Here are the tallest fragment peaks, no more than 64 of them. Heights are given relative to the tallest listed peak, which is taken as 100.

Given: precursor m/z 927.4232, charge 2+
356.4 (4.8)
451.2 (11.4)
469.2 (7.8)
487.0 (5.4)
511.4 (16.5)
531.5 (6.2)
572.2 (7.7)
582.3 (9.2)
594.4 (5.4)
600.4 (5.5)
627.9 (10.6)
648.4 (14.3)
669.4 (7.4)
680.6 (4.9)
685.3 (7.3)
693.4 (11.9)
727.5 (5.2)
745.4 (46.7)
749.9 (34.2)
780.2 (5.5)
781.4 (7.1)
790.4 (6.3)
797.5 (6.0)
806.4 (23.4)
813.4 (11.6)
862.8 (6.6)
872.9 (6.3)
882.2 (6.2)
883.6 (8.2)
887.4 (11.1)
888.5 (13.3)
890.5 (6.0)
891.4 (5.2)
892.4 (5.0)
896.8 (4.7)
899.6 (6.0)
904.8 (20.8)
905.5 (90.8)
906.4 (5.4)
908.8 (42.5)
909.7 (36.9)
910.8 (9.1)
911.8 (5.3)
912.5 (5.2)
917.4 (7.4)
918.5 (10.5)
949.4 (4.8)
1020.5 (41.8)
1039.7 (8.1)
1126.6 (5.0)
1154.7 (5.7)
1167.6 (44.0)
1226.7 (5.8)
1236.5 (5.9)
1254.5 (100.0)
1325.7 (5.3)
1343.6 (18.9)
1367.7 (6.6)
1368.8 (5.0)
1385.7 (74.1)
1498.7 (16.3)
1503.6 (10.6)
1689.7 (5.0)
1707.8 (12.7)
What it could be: {"EIIIMSFDC(cam)PHC(cam)GFK": "secure"}
Modifications: carbamidomethylation on C9 and carbamidomethylation on C12
Elemental formula: C82H124N20O23S3
Calculated mass: 1852.8310 Da
Share of listed intensity explained: 70%
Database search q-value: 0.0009
Ions assigned: {"y4": 511.4, "y5": 648.4, "y6": 745.4, "y7": 905.5, "y8": 1020.5, "y9": 1167.6, "y10": 1254.5, "y10++": 627.9, "y11": 1385.7, "y11++": 693.4, "y12": 1498.7, "y12++": 749.9, "y13++": 806.4, "b3": 356.4, "b5": 600.4, "b8": 949.4, "b11": 1343.6, "b12": 1503.6, "b14": 1707.8, "y6-H2O": 727.5, "y7-H2O": 887.4, "y7-NH3": 888.5, "y10-H2O": 1236.5, "y11-H2O": 1367.7, "y13-H2O++": 797.5, "b5-H2O": 582.3, "b6-H2O": 669.4, "b11-H2O": 1325.7, "b14-H2O": 1689.7, "parent-H2O++": 918.5, "y7 13C": 906.4, "y11-H2O 13C": 1368.8}

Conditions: This sample is of Saccharomyces cerevisiae origin. The sample: run type: fraction series; material: mother cells; time: one synchronized cell cycle from virgin G1 cells; fraction: 8. Peptides were produced with trypsin as the protease. Mass spectrometer used: LTQ Orbitrap. Fragment tolerance: 0.5 m/z.